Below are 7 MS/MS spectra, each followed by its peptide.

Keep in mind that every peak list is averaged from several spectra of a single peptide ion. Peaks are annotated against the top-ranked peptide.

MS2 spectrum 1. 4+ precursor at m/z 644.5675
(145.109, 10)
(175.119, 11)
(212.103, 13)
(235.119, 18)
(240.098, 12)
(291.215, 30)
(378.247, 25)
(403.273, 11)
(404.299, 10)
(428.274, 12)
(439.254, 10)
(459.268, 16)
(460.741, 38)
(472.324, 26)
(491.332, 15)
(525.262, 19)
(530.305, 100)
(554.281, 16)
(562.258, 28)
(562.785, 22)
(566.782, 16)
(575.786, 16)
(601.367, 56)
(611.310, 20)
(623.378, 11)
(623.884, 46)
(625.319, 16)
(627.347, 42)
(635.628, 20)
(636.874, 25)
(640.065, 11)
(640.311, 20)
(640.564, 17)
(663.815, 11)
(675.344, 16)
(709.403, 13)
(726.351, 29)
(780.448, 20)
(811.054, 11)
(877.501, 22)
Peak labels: 175.119 -> y1, 459.268 -> y4, 530.305 -> y5, 780.448 -> y7, 877.501 -> y8, 439.254 -> y8(2+), 562.785 -> y10(2+), 663.815 -> y12(2+), 460.741 -> b5(2+), 525.262 -> b6(2+), 575.786 -> b7(2+), 625.319 -> b8(2+), 726.351 -> b10(2+), 566.782 -> b7-18(2+), 640.065 -> prec-18(4+), 640.311 -> prec-17(4+), 235.119 -> int. PH, 145.109 -> tag ion, 640.564 -> prec-17(4+) iso1
First choice: (+144.10)-QMEK(+144.10)DETVSDC(+57.02)SPHIANIGR (0.99)
Modifications: an iTRAQ 4-plex tag on the N-terminus, an iTRAQ 4-plex tag on K4 and carbamidomethylation on C11 | Explained intensity: 48%

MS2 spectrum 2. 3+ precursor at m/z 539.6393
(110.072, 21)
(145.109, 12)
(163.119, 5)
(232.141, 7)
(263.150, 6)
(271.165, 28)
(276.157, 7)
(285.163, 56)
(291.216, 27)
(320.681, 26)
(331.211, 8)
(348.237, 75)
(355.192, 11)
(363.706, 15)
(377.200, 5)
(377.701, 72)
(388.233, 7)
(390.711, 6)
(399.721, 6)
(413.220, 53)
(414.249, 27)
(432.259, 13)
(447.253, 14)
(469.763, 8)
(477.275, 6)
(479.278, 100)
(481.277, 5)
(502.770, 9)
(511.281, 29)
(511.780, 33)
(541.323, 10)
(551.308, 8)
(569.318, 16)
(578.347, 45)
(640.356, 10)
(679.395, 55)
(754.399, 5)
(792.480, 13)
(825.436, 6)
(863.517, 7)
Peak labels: 291.216 -> y1, 348.237 -> y2, 479.278 -> y3, 578.347 -> y4, 679.395 -> y5, 792.480 -> y6, 863.517 -> y7, 232.141 -> b1, 331.211 -> b2, 432.259 -> b3, 569.318 -> b4, 285.163 -> b4(2+), 640.356 -> b5, 320.681 -> b5(2+), 754.399 -> b6, 377.701 -> b6(2+), 825.436 -> b7, 413.220 -> b7(2+), 469.763 -> b8(2+), 388.233 -> y6-17(2+), 414.249 -> b3-18, 551.308 -> b4-18, 276.157 -> b4-18(2+), 511.281 -> b9-18(2+), 541.323 -> a4, 110.072 -> Imm-H, 145.109 -> tag ion, 511.780 -> b9-18(2+) iso1
First choice: (+144.10)-SVTHANALTVMGK(+144.10) (0.99)
Modifications: an iTRAQ 4-plex tag on the N-terminus and an iTRAQ 4-plex tag on K13 | Explained intensity: 86%

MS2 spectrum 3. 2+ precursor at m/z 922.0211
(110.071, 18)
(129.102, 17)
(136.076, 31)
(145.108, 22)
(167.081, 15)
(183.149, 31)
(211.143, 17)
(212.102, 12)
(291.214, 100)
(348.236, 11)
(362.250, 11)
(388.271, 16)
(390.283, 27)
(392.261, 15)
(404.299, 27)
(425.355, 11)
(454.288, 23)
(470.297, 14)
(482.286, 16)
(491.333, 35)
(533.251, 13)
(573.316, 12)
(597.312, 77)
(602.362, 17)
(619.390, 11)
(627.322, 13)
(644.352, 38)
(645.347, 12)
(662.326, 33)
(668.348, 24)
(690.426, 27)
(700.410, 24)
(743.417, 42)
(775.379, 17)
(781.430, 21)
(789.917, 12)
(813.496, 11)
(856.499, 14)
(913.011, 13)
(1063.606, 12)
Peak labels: 291.214 -> y1, 390.283 -> y2, 491.333 -> y3, 619.390 -> y4, 690.426 -> y5, 482.286 -> b3, 597.312 -> b4, 668.348 -> b5, 781.430 -> b6, 602.362 -> y4-17, 454.288 -> a3, 913.011 -> prec-18(2+), 110.071 -> Imm-H, 145.108 -> tag ion
First choice: (+144.10)-SLHDALC(+57.02)VLAQTVK(+144.10) (0.99)
Modifications: an iTRAQ 4-plex tag on the N-terminus, carbamidomethylation on C7 and an iTRAQ 4-plex tag on K14 | Explained intensity: 47%

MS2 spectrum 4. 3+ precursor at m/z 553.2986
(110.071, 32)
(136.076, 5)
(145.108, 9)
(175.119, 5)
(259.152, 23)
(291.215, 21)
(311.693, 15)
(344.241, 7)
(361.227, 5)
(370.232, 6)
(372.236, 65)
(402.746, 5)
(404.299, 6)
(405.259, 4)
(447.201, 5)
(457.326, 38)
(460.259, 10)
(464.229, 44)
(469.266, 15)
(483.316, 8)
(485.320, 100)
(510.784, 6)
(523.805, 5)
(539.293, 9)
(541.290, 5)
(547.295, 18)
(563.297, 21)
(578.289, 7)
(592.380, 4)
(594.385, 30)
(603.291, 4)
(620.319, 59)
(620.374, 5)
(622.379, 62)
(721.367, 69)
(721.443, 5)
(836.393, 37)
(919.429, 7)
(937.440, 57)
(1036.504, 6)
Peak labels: 175.119 -> y1, 464.229 -> y4, 563.297 -> y5, 620.319 -> y6, 721.367 -> y7, 836.393 -> y8, 937.440 -> y9, 1036.504 -> y10, 259.152 -> b1, 372.236 -> b2, 485.320 -> b3, 622.379 -> b4, 311.693 -> b4(2+), 721.443 -> b5, 361.227 -> b5(2+), 469.266 -> b7(2+), 447.201 -> y4-17, 603.291 -> y6-17, 919.429 -> y9-18, 402.746 -> b6-18(2+), 460.259 -> b7-18(2+), 510.784 -> b8-18(2+), 539.293 -> b9-18(2+), 344.241 -> a2, 457.326 -> a3, 594.385 -> a4, 547.295 -> prec-18(3+), 110.071 -> Imm-H, 145.108 -> tag ion
First choice: (+144.10)-NLLHVTDTGVGMTR (0.99)
Modifications: an iTRAQ 4-plex tag on the N-terminus | Explained intensity: 91%

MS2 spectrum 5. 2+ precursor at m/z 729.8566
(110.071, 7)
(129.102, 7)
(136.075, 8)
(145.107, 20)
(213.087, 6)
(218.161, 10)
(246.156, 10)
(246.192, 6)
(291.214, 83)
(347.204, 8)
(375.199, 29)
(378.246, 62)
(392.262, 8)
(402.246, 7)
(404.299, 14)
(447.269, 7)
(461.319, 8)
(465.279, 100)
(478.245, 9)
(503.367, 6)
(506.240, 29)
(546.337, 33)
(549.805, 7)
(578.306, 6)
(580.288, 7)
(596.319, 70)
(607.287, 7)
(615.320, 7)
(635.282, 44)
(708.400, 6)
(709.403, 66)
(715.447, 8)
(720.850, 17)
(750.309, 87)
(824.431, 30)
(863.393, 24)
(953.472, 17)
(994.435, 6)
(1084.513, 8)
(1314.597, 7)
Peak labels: 291.214 -> y1, 378.246 -> y2, 465.279 -> y3, 596.319 -> y4, 709.403 -> y5, 824.431 -> y6, 953.472 -> y7, 1084.513 -> y8, 607.287 -> y9(2+), 246.156 -> b1, 375.199 -> b2, 506.240 -> b3, 635.282 -> b4, 750.309 -> b5, 863.393 -> b6, 994.435 -> b7, 447.269 -> y3-18, 578.306 -> y4-18, 218.161 -> a1, 347.204 -> a2, 478.245 -> a3, 720.850 -> prec-18(2+), 145.107 -> tag ion
First choice: (+144.10)-TEMEDLMSSK(+144.10) (0.99)
Modifications: an iTRAQ 4-plex tag on the N-terminus and an iTRAQ 4-plex tag on K10 | Explained intensity: 83%

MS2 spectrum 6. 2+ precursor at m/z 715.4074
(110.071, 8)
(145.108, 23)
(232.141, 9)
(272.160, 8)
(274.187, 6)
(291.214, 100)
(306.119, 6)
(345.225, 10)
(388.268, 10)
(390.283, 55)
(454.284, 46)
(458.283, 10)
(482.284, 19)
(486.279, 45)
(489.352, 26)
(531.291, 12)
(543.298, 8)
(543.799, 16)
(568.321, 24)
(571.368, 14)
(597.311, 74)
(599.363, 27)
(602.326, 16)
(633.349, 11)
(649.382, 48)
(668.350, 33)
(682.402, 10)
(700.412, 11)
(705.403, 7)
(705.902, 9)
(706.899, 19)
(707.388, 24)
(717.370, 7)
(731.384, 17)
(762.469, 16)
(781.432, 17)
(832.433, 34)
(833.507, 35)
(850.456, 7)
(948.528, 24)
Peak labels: 291.214 -> y1, 390.283 -> y2, 489.352 -> y3, 649.382 -> y4, 762.469 -> y5, 833.507 -> y6, 948.528 -> y7, 543.298 -> y8(2+), 232.141 -> b1, 345.225 -> b2, 482.284 -> b3, 597.311 -> b4, 668.350 -> b5, 781.432 -> b6, 274.187 -> y1-17, 706.899 -> prec-17(2+), 110.071 -> Imm-H, 145.108 -> tag ion
First choice: (+144.10)-SLHDALC(+57.02)VVK(+144.10) (0.99)
Modifications: an iTRAQ 4-plex tag on the N-terminus, carbamidomethylation on C7 and an iTRAQ 4-plex tag on K10 | Explained intensity: 59%

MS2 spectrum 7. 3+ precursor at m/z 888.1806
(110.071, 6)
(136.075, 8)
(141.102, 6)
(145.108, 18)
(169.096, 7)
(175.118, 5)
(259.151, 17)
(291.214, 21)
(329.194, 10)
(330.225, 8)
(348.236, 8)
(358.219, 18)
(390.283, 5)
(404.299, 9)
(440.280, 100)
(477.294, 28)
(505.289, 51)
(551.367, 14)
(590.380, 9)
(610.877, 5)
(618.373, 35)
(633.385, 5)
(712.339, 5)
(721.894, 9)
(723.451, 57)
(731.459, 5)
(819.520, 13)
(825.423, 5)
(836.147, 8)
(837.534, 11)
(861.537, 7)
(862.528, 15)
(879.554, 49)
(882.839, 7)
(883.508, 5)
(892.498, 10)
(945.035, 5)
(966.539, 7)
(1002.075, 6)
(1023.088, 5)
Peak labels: 175.118 -> y1, 329.194 -> y3, 879.554 -> y8, 440.280 -> y8(2+), 610.877 -> y11(2+), 966.539 -> y18(2+), 1023.088 -> y19(2+), 259.151 -> b1, 358.219 -> b2, 505.289 -> b3, 618.373 -> b4, 731.459 -> b5, 721.894 -> b12(2+), 892.498 -> b15(2+), 862.528 -> y8-17, 330.225 -> a2, 477.294 -> a3, 590.380 -> a4, 141.102 -> int. PA-28, 169.096 -> int. PA, 551.367 -> int. PAILR, 145.108 -> tag ion
First choice: (+144.10)-NVFIIGATNRPDIIDPAILRPGR (0.90)
Modifications: an iTRAQ 4-plex tag on the N-terminus | Explained intensity: 69%

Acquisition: The sample was sourced from Plasmodium falciparum. Fragmentation by HCD.